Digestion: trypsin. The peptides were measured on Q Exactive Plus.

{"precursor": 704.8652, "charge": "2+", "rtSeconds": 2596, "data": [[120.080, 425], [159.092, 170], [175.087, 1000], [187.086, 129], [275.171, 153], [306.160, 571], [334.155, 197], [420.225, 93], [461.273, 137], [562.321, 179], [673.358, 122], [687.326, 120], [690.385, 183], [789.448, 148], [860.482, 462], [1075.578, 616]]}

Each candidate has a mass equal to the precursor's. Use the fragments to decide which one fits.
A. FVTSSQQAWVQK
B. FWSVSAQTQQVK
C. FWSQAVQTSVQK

C, which is FWSQAVQTSVQK. Series b and y, matched ions: 1 for A, 2 for B and 8 for C.

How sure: 99%
Fragment matches:
y(2) 275.171
y(4) 461.273
y(5) 562.321
y(6) 690.385
y(7) 789.448
y(8) 860.482
y(10) 1075.578
b(2) 334.155
y(6)-NH3 673.358
a(2) 306.160
immonium F 120.080
immonium W 159.092